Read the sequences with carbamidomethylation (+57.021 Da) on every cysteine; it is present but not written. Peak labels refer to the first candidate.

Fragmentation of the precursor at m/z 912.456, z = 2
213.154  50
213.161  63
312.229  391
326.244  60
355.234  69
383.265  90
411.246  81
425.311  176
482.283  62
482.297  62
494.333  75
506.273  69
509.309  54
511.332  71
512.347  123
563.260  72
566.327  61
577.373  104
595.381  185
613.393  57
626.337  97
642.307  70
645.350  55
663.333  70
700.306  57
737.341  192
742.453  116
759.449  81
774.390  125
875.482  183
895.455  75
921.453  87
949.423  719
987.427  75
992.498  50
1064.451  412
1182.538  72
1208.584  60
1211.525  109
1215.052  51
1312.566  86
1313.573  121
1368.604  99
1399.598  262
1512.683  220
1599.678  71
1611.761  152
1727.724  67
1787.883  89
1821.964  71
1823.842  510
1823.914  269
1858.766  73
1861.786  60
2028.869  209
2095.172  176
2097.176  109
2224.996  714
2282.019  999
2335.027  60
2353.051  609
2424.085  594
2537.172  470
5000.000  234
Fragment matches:
- y4, 506.273
- y6 +CA, 737.341
- y8 +PD, 949.423
- y9 +D, 1064.451
- y10 +F, 1211.525
- y11 +T, 1312.566
- y12 +S, 1399.598
- y12 2+, 700.306
- y13 +L, 1512.683
- y14 +V, 1611.761
- b2 +VI, 213.161
- b3 +V, 312.229
- b4 +L, 425.311
- b5 +S, 512.347
- b6 +T, 613.393
- b8 +FD, 875.482
- b5-H2O, 494.333
- b6-H2O, 595.381
- b7-H2O, 742.453
- p, 1823.914
- int. IVL, 326.244
- y11 isotope, 1313.573
Likeliest peptide: VIVLSTFDPDCASMLR
Confidence: 99%
Modified residues: only the fixed ones | Molecular formula: C79H130N20O25S2 | Monoisotopic mass: 1822.8957 Da | Observed mass: 1822.897 Da | Residues the ladder does not order: V1-I2, P9-D10, C11-A12, S13-R16

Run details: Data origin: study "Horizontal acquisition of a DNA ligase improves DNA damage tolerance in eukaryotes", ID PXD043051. Taxon: Adineta vaga. Recorded for this sample: material: whole animal soluble protein extract. The peptides result from digestion with trypsin. Instrument: timsTOF Pro.